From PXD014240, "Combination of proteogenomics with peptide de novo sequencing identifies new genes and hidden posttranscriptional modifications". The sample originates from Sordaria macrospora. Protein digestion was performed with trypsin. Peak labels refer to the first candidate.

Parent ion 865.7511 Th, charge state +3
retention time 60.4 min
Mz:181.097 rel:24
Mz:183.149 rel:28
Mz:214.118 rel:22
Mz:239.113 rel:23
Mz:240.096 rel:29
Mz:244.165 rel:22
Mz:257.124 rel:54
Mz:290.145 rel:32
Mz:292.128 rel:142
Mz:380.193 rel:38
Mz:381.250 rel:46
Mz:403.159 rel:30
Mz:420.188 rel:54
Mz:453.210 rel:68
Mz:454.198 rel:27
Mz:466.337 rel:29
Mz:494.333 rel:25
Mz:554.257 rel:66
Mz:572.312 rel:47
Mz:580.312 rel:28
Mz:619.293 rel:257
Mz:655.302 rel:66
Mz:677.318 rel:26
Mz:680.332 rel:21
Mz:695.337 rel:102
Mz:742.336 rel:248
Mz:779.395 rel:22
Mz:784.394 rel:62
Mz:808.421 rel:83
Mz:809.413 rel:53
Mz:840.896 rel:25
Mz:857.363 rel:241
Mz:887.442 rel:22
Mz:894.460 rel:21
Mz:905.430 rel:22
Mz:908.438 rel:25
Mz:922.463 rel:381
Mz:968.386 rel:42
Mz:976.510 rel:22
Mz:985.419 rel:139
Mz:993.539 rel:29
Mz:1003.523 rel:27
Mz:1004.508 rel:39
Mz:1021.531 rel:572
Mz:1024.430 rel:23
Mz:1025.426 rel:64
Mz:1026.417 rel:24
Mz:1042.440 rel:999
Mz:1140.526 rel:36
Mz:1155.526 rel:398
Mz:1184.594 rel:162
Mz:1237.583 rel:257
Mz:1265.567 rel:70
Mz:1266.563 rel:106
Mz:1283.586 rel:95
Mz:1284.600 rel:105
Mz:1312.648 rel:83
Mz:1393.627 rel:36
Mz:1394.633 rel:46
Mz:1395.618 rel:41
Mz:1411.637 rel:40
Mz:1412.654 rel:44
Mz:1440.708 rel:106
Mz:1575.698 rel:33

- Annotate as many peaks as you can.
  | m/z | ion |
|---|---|
| 290.145 | y_2 |
| 453.210 | y_3 |
| 554.257 | y_4 |
| 655.302 | y_5 |
| 742.336 | y_6 |
| 857.363 | y_7 |
| 985.419 | y_8 |
| 1042.440 | y_9 |
| 1155.526 | y_10 |
| 1283.586 | y_11 |
| 1411.637 | y_12 |
| 380.193 | b_3 |
| 580.312 | b_5 |
| 695.337 | b_6 |
| 808.421 | b_7 |
| 922.463 | b_8 |
| 1021.531 | b_9 |
| 1184.594 | b_10 |
| 1312.648 | b_11 |
| 1440.708 | b_12 |
| 968.386 | y_8-17 |
| 1024.430 | y_9-18 |
| 1025.426 | y_9-17 |
| 1265.567 | y_11-18 |
| 1266.563 | y_11-17 |
| 1393.627 | y_12-18 |
| 677.318 | b_6-18 |
| 905.430 | b_8-17 |
| 1003.523 | b_9-18 |
| 1004.508 | b_9-17 |
| 993.539 | a_9 |
| 214.118 | internal-NV |
| 257.124 | internal-QQ |
| 292.128 | internal-YQ |
| 420.188 | internal-YQQ |
| 1284.600 | y_11 isotope |
| 1394.633 | y_12-18 isotope |

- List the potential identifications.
  1. LEHSLDLNVYQQLGQDSTTYDR [near certain, 99%]
Probably mixed in: LGLPIPPGSDPDAPQTR, 2+, precursor 865.96. Ions: b_4 381.250, b_5 494.333, y_5 572.312, y_7 784.394, y_11 1140.526, y_12 1237.583